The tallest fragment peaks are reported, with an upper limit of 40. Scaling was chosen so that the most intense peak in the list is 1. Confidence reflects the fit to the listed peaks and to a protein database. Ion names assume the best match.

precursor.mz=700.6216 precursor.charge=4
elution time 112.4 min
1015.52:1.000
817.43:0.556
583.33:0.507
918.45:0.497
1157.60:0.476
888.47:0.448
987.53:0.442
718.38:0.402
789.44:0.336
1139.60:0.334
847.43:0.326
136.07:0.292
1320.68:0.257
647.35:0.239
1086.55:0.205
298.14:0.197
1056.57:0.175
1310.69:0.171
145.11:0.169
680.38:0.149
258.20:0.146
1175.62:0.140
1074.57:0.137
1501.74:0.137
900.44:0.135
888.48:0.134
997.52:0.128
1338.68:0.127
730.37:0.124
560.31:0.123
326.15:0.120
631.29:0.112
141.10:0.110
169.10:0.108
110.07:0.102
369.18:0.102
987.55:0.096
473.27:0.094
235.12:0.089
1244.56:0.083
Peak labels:
473.27  y4
560.31  y5 +S
647.35  y6 +S
718.38  y7 +A
847.43  y8 +E
918.45  y9 +A
1015.52  y10 +P
1086.55  y11 +A
258.20  b1 +[+144.1021]-L
583.33  b4 +PNN
680.38  b5 +P
817.43  b6 +H
888.48  b7 +A
987.55  b8 +V
1074.57  b9 +S
1175.62  b10 +T
1338.68  b11 +Y
1501.74  b12 +Y
900.44  y9-H2O
997.52  y10-H2O
1056.57  b9-H2O
1157.60  b10-H2O
1320.68  b11-H2O
789.44  a6
1310.69  a11
141.10  int. AP-CO
169.10  int. AP
298.14  int. PAE
326.15  int. PNN
369.18  int. APAE
631.29  int. PNNPHA
110.07  imm(H)
136.07  imm(Y)
145.11  cleaved tag
Putative peptide: [+144.1021]-LPNNPHAVSTYYVLAPAEASSNLAR, 0.99
Formula: C122[13C]3H195N34[15N]O38
Monoisotopic mass: 2798.4473 Da
Mass error: +3.6 ppm
Bonds covered: 18 of 24
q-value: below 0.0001
Source protein: Glutamyl-tRNA(Gln) amidotransferase subunit A (gatA, A0A2W1K098)
Observed mass: 2798.457 Da
Order not shown by the fragments: P2-N4, V13-L14, N22-R25

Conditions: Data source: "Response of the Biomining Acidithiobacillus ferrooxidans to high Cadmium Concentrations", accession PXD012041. Sample from Acidithiobacillus ferrooxidans ATCC 53993. Recorded for this sample: strain: ATCC 53993; material: cells; itraq mix: control (114), adapted to 100 mM CdSO4 (115), 60 min shock in 75 mM CdSO4 (116). The proteins were cleaved with trypsin. Acquisition was done on TripleTOF 5600.